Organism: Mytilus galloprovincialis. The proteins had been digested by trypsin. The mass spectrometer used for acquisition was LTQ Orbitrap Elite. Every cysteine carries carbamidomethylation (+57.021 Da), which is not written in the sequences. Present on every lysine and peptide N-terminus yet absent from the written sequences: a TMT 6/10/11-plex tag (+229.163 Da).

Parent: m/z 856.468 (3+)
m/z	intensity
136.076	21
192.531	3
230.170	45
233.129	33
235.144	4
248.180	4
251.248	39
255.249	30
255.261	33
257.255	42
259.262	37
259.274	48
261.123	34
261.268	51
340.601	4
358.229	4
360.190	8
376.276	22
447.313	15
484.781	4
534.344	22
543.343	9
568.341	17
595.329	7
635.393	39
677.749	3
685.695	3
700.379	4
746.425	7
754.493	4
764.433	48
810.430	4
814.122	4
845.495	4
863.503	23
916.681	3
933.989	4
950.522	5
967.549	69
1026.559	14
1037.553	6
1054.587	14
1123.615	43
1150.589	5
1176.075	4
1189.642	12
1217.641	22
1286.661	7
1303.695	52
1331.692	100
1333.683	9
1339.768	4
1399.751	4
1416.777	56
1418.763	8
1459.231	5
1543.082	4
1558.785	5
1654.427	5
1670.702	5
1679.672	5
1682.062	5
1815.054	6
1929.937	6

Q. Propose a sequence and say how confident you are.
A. {"QARPVADSYNIPYVETSAK": "99%"}

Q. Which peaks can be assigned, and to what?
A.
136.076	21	imm Y
192.531	3	unknown
230.170	45	whole tag
233.129	33	PY-28 internal
235.144	4	unknown
248.180	4	unknown
251.248	39	unknown
255.249	30	unknown
255.261	33	unknown
257.255	42	unknown
259.262	37	unknown
259.274	48	unknown
261.123	34	PY internal
261.268	51	unknown
340.601	4	unknown
358.229	4	b1
360.190	8	PYV internal
376.276	22	y1
447.313	15	y2
484.781	4	unknown
534.344	22	y3
543.343	9	unknown
568.341	17	b3-17
595.329	7	unknown
635.393	39	y4
677.749	3	unknown
685.695	3	unknown
700.379	4	unknown
746.425	7	y5-18
754.493	4	unknown
764.433	48	y5
810.430	4	unknown
814.122	4	unknown
845.495	4	y6-18
863.503	23	y6
916.681	3	unknown
933.989	4	unknown
950.522	5	b7-17
967.549	69	b7
1026.559	14	y7
1037.553	6	b8-17
1054.587	14	b8
1123.615	43	y8
1150.589	5	unknown
1176.075	4	unknown
1189.642	12	unknown
1217.641	22	b9
1286.661	7	unknown
1303.695	52	a10
1331.692	100	b10
1333.683	9	unknown
1339.768	4	unknown
1399.751	4	unknown
1416.777	56	unknown
1418.763	8	unknown
1459.231	5	unknown
1543.082	4	unknown
1558.785	5	unknown
1654.427	5	unknown
1670.702	5	unknown
1679.672	5	unknown
1682.062	5	unknown
1815.054	6	unknown
1929.937	6	unknown